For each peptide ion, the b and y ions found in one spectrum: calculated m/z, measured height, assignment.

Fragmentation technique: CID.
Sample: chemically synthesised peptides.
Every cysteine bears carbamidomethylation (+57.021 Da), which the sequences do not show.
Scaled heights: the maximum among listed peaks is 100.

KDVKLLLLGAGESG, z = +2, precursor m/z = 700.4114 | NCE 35
244.129 7 b2+
292.114 1 y3+
343.198 7 b3+
349.135 4 y4+
420.173 5 y5+
462.318 1 b8++
471.293 20 b4+
477.194 39 y6+
526.347 7 b10++
529.316 1 y11++
554.858 4 b11++
578.850 1 y12++
584.377 23 b5+
590.278 49 y7+
619.379 63 b12++
636.364 4 y13++
662.895 30 b13++
703.362 1 y8+
810.545 59 b7+
816.446 15 y9+
923.629 100 b8+
929.530 14 y10+
980.650 17 b9+
1051.687 26 b10+
1057.625 6 y11+
1108.709 7 b11+
1156.694 19 y12+
1237.751 5 b12+
1271.721 17 y13+

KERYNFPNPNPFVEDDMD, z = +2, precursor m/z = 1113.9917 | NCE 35
380.112 1 y3+
414.246 2 b3+
495.139 1 y4+
577.309 2 b4+
624.182 3 y5+
630.810 3 b10++
679.336 2 b11++
691.352 11 b5+
723.250 5 y6+
752.870 5 b12++
802.404 13 b13++
838.421 26 b6+
866.926 31 b14++
870.319 3 y7+
924.439 29 b15++
935.473 8 b7+
967.371 38 y8+
981.953 52 b16++
985.423 3 y16++
1047.473 30 b17++
1049.516 100 b8+
1081.414 34 y9+
1146.569 4 b9+
1178.467 27 y10+
1260.612 52 b10+
1292.510 3 y11+
1357.665 5 b11+
1389.563 21 y12+
1504.733 11 b12+
1536.631 10 y13+
1603.802 12 b13+
1650.674 1 y14+
1732.844 1 b14+
1813.737 2 y15+
1847.871 1 b15+
1969.839 2 y16+

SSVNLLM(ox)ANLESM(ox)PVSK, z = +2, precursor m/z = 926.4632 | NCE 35
274.140 1 b3+
333.213 1 y3+
388.183 3 b4+
430.266 100 y4+
501.267 9 b5+
510.755 1 y9++
546.274 1 y10++
577.301 20 y5+
614.351 10 b6+
664.333 56 y6+
676.333 4 y12++
732.875 1 y13++
761.386 14 b7+
789.897 21 y14++
793.376 51 y7+
832.423 15 b8+
839.431 14 y15++
906.460 27 y8+
946.466 7 b9+
1020.503 54 y9+
1059.550 22 b10+
1091.540 56 y10+
1188.593 28 b11+
1238.576 68 y11+
1275.625 9 b12+
1351.660 51 y12+
1422.660 58 b13+
1464.744 9 y13+
1519.713 1 b14+
1578.787 3 y14+
1618.781 24 b15+
1677.855 1 y15+
1705.813 7 b16+

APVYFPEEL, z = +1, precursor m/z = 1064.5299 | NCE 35
390.187 1 y3+
431.229 8 b4+
487.240 93 y4+
578.297 100 b5+
634.308 57 y5+
675.350 5 b6+
797.372 25 y6+
804.393 14 b7+
896.440 2 y7+
933.435 73 b8+
993.493 4 y8+

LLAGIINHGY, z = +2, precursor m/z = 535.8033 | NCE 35
182.081 1 y1+
227.175 31 b2+
239.103 2 y2+
298.213 9 b3+
302.148 1 y5++
355.234 13 b4+
358.690 1 y6++
376.162 4 y3+
387.201 1 y7++
416.756 1 b8++
422.719 16 y8++
445.266 2 b9++
468.318 32 b5+
479.261 4 y9++
490.204 19 y4+
581.402 10 b6+
603.289 61 y5+
695.445 1 b7+
716.373 8 y6+
773.394 29 y7+
832.504 3 b8+
844.431 100 y8+
889.525 2 b9+
957.515 3 y9+

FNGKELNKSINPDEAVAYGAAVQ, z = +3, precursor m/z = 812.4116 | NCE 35
246.145 2 y2+
262.119 1 b2+
317.182 1 y3+
388.219 1 y4+
445.241 2 y5+
447.235 1 b4+
466.253 1 b8++
509.769 1 b9++
566.311 2 b10++
576.278 1 b5+
608.304 4 y6+
623.333 4 b11++
671.859 1 b12++
679.341 4 y7+
689.362 1 b6+
729.373 1 b13++
778.409 1 y8+
793.894 2 b14++
803.405 1 b7+
829.413 2 b15++
849.446 1 y9+
878.947 11 b16++
914.465 18 b17++
931.500 1 b8+
978.489 1 y10+
995.997 18 b18++
1018.532 1 b9+
1024.508 7 b19++
1060.026 21 b20++
1087.558 3 y21++
1093.516 1 y11+
1095.545 73 b21++
1131.616 1 b10+
1145.079 100 b22++
1190.569 2 y12+
1245.659 1 b11+
1304.612 1 y13+
1342.711 1 b12+
1457.738 1 b13+
1504.728 1 y15+
1756.886 1 b16+
1827.924 1 b17+

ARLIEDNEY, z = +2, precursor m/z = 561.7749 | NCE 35
182.081 27 y1+
228.146 5 b2+
292.182 1 b5++
311.124 4 y2+
341.230 4 b3+
406.717 5 b7++
425.167 4 y3+
454.314 50 b4+
471.238 63 b8++
526.256 1 y8++
540.194 12 y4+
583.356 38 b5+
669.236 19 y5+
698.383 15 b6+
782.320 2 y6+
812.426 19 b7+
895.404 5 y7+
941.469 100 b8+
1051.505 1 y8+

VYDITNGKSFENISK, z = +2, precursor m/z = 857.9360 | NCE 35
263.139 4 b2+
347.229 9 y3+
378.166 49 b3+
446.232 6 b8++
461.272 26 y4+
476.759 1 y8++
489.748 3 b9++
491.250 7 b4+
505.269 2 y9++
562.291 12 y10++
563.282 4 b10++
590.314 14 y5+
592.298 10 b5+
612.815 29 y11++
627.804 4 b11++
669.357 100 y12++
684.825 11 b12++
706.341 11 b6+
726.870 58 y13++
737.383 24 y6+
741.367 11 b13++
763.362 14 b7+
784.883 44 b14++
808.402 45 y14++
824.415 91 y7+
891.457 13 b8+
952.510 22 y8+
978.489 9 b9+
1009.531 59 y9+
1123.574 75 y10+
1125.557 7 b10+
1224.622 92 y11+
1254.600 29 b11+
1337.706 13 y12+
1368.643 14 b12+
1452.733 17 y13+
1481.727 30 b13+
1568.759 13 b14+

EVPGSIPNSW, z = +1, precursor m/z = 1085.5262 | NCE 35
326.171 1 b3+
383.193 1 b4+
406.172 1 y3+
470.225 1 b5+
503.225 47 y4+
583.309 4 b6+
616.309 2 y5+
680.361 1 b7+
703.341 1 y6+
760.362 1 y7+
794.404 1 b8+
857.415 100 y8+
881.436 4 b9+
956.484 1 y9+

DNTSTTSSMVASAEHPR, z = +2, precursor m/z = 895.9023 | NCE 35
272.172 2 y2+
331.125 1 b3+
409.231 3 y3+
418.157 1 b4+
499.248 1 y9++
538.273 1 y4+
586.280 1 y11++
609.310 18 y5+
620.252 1 b6+
636.804 1 y12++
696.342 55 y6+
707.284 1 b7+
730.844 1 y14++
760.320 5 b15++
767.379 5 y7+
781.367 8 y15++
794.316 1 b8+
808.846 1 b16++
838.389 1 y16++
866.448 5 y8+
997.488 1 y9+
1084.520 2 y10+
1095.462 100 b11+
1171.552 2 y11+
1182.494 63 b12+
1253.531 1 b13+
1272.600 1 y12+
1373.648 1 y13+
1382.574 1 b14+
1460.680 1 y14+
1519.633 1 b15+
1561.728 1 y15+
1616.686 4 b16+

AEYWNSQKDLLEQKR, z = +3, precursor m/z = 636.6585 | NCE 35
201.087 3 b2+
216.140 1 y3++
280.661 1 y4++
303.214 1 y2+
337.203 2 y5++
364.150 3 b3+
393.745 10 y6++
431.272 5 y3+
451.259 1 y7++
504.233 1 b8++
515.306 2 y8++
550.230 2 b4+
560.315 13 y4+
561.746 5 b9++
579.336 2 y9++
622.852 3 y10++
664.273 1 b5+
673.399 10 y5+
674.830 4 b11++
679.873 19 y11++
739.352 1 b12++
751.305 1 b6+
772.913 55 y12++
786.483 3 y6+
803.381 1 b13++
854.444 100 y13++
867.428 1 b14++
879.363 1 b7+
901.510 3 y7+
918.966 3 y14++
1007.458 1 b8+
1029.605 1 y8+
1122.485 6 b9+
1157.664 1 y9+
1235.569 2 b10+
1244.696 1 y10+
1348.653 1 b11+
1358.739 1 y11+
1477.696 1 b12+
1605.754 1 b13+

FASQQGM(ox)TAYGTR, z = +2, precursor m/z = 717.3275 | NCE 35
219.113 4 b2+
276.167 5 y2+
306.145 4 b3+
333.188 48 y3+
434.203 9 b4+
436.700 1 y8++
496.251 63 y4+
500.729 9 y9++
562.262 26 b5+
564.759 10 y10++
567.289 31 y5+
608.275 77 y11++
619.283 4 b6+
643.793 9 y12++
668.336 35 y6+
766.319 8 b7+
815.372 15 y7+
867.367 6 b8+
872.393 100 y8+
938.404 19 b9+
1000.452 55 y9+
1101.467 23 b10+
1128.510 6 y10+
1158.488 3 b11+
1215.542 10 y11+
1259.536 5 b12+
1286.579 1 y12+

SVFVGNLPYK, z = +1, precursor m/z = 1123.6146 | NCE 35
334.176 1 b3+
407.229 92 y3+
433.245 4 b4+
490.266 6 b5+
520.313 28 y4+
604.309 10 b6+
634.356 14 y5+
691.377 69 y6+
717.393 100 b7+
790.446 60 y7+
814.446 3 b8+
937.514 71 y8+
977.509 12 b9+
1036.583 2 y9+

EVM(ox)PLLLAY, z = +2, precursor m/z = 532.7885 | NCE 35
182.081 67 y1+
229.118 10 b2+
253.118 18 y2+
366.202 50 y3+
376.154 12 b3+
473.206 6 b4+
479.286 23 y4+
586.291 13 b5+
592.370 2 y5+
689.423 9 y6+
699.375 64 b6+
812.459 31 b7+
836.459 4 y7+
883.496 100 b8+
935.527 3 y8+